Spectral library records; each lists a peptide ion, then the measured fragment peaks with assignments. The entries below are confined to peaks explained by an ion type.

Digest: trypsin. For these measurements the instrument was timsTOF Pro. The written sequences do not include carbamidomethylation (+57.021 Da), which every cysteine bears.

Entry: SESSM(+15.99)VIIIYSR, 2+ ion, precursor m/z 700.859
  262.155;78 (y(2))
  505.796;82 (y(8)^2)
  520.174;182 (b(5)-H2O)
  538.289;93 (y(4))
  619.232;140 (b(6)-H2O)
  651.380;999 (y(5))
  764.466;748 (y(6))
  863.539;82 (y(7))
  1120.642;141 (y(10)-CH4SO)
  1184.625;247 (y(10))
Match probability: 99%

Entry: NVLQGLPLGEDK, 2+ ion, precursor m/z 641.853
  327.203;33 (b(3))
  448.201;146 (y(4))
  512.282;73 (b(5))
  658.339;999 (y(6))
  753.408;34 (y(7)-H2O)
  771.423;54 (y(7))
  828.442;456 (y(8))
  938.492;36 (y(9)-H2O)
  939.475;240 (y(9)-NH3)
  956.496;128 (y(9))
  1069.594;282 (y(10))
Match probability: 99%

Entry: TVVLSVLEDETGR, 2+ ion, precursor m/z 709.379
  300.191;154 (b(3))
  333.187;133 (y(3))
  413.275;144 (b(4))
  462.231;149 (y(4))
  577.256;212 (y(5))
  581.360;117 (b(6)-H2O)
  688.287;123 (y(6)-H2O)
  706.296;567 (y(6))
  819.383;999 (y(7))
  918.455;397 (y(8))
  1118.565;750 (y(10))
  1217.639;344 (y(11))
  1218.636;433 (y(11) 13C)
Match probability: 99%

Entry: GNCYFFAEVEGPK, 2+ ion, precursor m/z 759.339
  529.291;113 (y(5))
  658.336;389 (y(6))
  729.374;483 (y(7))
  876.443;999 (y(8))
  1023.511;683 (y(9))
Match probability: 99%